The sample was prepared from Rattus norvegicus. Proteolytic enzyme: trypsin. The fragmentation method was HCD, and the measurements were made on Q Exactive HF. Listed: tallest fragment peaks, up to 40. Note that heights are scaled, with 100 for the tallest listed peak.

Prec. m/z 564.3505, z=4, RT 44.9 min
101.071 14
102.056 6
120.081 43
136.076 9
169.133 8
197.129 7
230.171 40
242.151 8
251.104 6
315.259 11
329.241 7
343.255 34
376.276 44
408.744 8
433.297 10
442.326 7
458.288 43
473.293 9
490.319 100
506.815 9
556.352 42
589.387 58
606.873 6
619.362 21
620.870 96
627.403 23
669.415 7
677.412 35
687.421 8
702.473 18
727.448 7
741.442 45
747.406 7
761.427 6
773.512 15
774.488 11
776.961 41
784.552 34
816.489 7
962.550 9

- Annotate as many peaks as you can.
  376.276 y1 +K[+229.1629], 490.319 y2 +N, 589.387 y3 +V, 702.473 y4 +L, 773.512 y5 +A, 458.288 b4(2+), 506.815 b5(2+) +P, 556.352 b6(2+) +V, 620.870 b7(2+) +E, 677.412 b8(2+) +I, 741.442 b9(2+) +Q, 776.961 b10(2+) +A, 473.293 y2-NH3, 169.133 internal PV-CO, 197.129 internal PV, 242.151 internal IQ, 669.415 internal VK[+229.1629]DP, 101.071 immonium Q, 102.056 immonium E, 230.171 whole tag

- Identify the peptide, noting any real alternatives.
  [+229.1629]-NVK[+229.1629]DPVEIQALVNK[+229.1629]
Confidence in the match: almost certain
Other candidates: none

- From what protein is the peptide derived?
  LYR motif containing 4 (Lyrm4, A0ABK0LUW2), residues 45 to 58.

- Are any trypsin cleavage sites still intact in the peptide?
  1; cleavage was missed after K3.

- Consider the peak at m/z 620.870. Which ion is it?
  m/z 620.870 corresponds to b7(2+), i.e. the first 7 residues (NVKDPVE), charge 2+.

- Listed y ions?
  y1, y2, y3, y4 and y5.